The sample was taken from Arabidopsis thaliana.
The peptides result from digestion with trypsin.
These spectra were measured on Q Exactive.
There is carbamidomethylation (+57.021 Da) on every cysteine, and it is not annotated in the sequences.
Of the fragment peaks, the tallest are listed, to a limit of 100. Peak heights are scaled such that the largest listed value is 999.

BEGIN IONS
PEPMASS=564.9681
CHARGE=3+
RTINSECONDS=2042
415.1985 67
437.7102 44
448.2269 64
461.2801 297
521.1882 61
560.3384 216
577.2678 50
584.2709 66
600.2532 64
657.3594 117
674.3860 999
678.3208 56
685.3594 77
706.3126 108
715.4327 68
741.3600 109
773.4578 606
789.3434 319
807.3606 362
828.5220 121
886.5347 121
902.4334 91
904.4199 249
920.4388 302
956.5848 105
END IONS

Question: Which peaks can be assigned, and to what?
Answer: y4 = 461.2801, y5 +V = 560.3384, y6 +N = 674.3860, y7 +V = 773.4578, y8 +L = 886.5347, b4 = 448.2269, b5 +E = 577.2678, b6 +E = 706.3126, b7 +T = 807.3606, b8 +L = 920.4388, y6-NH3 = 657.3594, b7-H2O = 789.3434, b8-H2O = 902.4334, int. NVNS = 415.1985

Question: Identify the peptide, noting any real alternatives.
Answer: GKFDEETLVNVNSIK
P(correct): 99%
Runners-up: none

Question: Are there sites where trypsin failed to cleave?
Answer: The missed-cleavage count is 1, with no cut after K2.

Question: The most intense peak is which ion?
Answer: That peak, m/z 674.3860, is y6: the last 6 residues (NVNSIK), charge 1+.

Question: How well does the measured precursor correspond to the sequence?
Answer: Referenced to the computed m/z of 564.9649, the error is +5.6 ppm.

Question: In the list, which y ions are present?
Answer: y4, y5, y6, y7 and y8.